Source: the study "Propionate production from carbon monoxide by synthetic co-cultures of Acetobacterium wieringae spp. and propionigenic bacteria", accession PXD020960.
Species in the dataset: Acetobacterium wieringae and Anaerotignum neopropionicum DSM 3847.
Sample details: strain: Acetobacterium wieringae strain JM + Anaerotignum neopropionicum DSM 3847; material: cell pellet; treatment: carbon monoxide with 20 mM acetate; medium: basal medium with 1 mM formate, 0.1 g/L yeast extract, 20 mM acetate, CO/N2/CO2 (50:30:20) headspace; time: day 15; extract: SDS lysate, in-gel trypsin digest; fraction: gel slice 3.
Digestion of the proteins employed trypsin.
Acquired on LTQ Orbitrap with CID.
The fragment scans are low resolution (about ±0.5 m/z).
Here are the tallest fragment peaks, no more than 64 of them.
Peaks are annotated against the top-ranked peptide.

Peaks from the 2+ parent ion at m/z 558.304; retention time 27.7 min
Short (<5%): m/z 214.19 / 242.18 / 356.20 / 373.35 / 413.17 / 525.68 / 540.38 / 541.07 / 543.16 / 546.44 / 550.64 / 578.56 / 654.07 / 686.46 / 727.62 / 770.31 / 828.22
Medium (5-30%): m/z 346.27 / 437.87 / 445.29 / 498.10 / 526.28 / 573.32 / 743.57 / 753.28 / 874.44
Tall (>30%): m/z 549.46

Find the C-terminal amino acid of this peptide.
R, that is, arginine.

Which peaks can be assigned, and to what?
* 214.19 = a2+
* 242.18 = b2+
* 346.27 = y3+
* 356.20 = b3-NH3+
* 413.17 = b4-NH3+
* 437.87 = y8++
* 445.29 = y4+
* 526.28 = b5-NH3+
* 549.46 = prec-H2O++
* 573.32 = y5+
* 686.46 = y6+
* 743.57 = y7+
* 753.28 = b7-NH3+
* 874.44 = y8+

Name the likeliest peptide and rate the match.
1) QIMGIQVGNR [almost certain]

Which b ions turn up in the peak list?
b2.

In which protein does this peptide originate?
Iron-only hydrogenase system regulator (LNN31_14310, A0ABY6HBT3, Acetobacterium wieringae), residues 3 to 12; the same sequence is also encoded elsewhere (other genes: 2).

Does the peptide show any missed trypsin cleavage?
There are none.

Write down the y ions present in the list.
y3, y4, y5, y6, y7 and y8.